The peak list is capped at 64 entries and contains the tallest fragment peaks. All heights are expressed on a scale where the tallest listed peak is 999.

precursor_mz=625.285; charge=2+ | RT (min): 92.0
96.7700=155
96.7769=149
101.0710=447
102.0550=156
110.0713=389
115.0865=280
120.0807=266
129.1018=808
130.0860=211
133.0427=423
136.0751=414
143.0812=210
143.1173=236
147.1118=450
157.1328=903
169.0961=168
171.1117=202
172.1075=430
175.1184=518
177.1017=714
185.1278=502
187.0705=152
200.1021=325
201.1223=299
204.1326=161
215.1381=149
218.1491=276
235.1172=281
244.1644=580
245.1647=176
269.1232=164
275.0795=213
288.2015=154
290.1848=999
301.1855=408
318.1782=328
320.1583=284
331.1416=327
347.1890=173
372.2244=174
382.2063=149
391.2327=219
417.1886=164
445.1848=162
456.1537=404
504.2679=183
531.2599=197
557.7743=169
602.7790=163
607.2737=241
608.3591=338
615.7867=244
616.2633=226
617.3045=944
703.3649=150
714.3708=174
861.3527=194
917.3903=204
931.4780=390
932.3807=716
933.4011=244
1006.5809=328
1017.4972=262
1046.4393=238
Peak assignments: 120.0807 immonium F | 129.1018 y1-H2O | 130.0860 y1-NH3 | 147.1118 y1 | 177.1017 a1 | 204.1326 y2 | 290.1848 a2 | 301.1855 y3 | 318.1782 b2 | 372.2244 y4 | 861.3527 y9 | 932.3807 y10 | 1046.4393 b10
Best candidate: (+57.02)-FLADSDGDAPGK - leaning
Observed mass: 1248.555 Da

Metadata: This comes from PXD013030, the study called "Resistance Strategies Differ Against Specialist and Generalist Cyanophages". Sample conditions: organism: Synechococcus; treatment: cyanophage infection. The enzyme used for digestion was trypsin. Precursors were fragmented using HCD; instrument: Q Exactive.